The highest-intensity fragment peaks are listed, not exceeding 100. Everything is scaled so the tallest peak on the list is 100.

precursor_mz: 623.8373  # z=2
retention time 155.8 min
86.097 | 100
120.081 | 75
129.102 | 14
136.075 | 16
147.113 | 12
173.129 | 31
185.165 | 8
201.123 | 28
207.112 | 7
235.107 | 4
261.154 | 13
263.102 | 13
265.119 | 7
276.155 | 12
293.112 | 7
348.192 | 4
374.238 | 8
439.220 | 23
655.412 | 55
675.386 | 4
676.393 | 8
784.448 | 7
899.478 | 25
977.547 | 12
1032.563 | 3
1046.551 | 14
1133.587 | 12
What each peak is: {"86.097": "immonium L/I", "120.081": "immonium F", "129.102": "y1-H2O", "147.113": "y1", "173.129": "a2", "201.123": "b2", "207.112": "int. SF-CO", "235.107": "int. SF", "261.154": "y2", "263.102": "int. FD", "348.192": "b3", "374.238": "y3", "655.412": "y6", "784.448": "y7", "899.478": "y8", "1046.551": "y9", "1133.587": "y10"}
Rank 1: LSFDEPALLNK - 99%
PTMs: none
Formula: C57H91N13O18
Theoretical neutral mass: 1245.6605 Da
Intensity explained: 81%
Bonds covered: 8 of 10
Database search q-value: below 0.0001
Organism: Pseudomonas putida
Neutral mass: 1245.660 Da
Residues the ladder does not order: P6-L8

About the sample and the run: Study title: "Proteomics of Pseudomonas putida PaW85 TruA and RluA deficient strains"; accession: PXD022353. Species of origin: Pseudomonas putida KT2440. Recorded for this sample: strain: PaW85 (KT2440 isogenic); material: whole cells; genotype: wild type; medium: M9 glucose + casamino acids; time: mid-log phase. Peptides were produced with trypsin as the protease. Measurements were performed with LTQ Orbitrap XL as the instrument.